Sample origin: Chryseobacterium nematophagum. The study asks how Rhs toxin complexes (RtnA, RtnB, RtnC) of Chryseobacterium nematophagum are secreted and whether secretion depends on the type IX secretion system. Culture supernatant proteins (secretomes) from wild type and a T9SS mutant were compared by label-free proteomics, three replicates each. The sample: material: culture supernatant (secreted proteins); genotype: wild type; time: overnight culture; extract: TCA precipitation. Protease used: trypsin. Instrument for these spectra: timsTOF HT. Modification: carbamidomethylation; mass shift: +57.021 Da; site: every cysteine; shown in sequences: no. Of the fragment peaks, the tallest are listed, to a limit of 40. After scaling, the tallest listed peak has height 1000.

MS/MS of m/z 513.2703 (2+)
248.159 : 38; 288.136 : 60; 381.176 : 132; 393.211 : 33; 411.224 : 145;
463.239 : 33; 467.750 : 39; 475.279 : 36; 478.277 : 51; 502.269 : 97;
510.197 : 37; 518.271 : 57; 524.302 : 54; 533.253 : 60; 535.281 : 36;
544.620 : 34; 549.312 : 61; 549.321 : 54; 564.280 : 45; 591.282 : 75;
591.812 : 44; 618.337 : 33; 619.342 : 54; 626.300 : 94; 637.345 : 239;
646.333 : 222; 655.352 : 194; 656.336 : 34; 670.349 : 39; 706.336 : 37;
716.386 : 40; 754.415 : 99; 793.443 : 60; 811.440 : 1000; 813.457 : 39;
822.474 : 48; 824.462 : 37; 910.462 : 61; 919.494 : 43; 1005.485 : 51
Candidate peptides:
- DVGVMIYTK (0.99)
Mods: none | Molecular formula: C46H76N10O14S | Calculated monoisotopic mass: 1024.5263 Da | Mass error: -0.3 ppm | Intensity explained: 53% | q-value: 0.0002 | From protein: GEVED domain-containing protein (D1632_15945, A0A3M7LAN5) | Position in protein: 1855-1863 | Measured neutral mass: 1024.526 Da | Order taken from the database: D1-V2, T8-K9
Fragment annotation: 248.159 y2+; 411.224 y3+; 524.302 y4+; 655.352 y5+; 754.415 y6+; 811.440 y7+; 393.211 y3-H2O+; 637.345 y5-H2O+; 793.443 y7-H2O+; 288.136 int(GVM)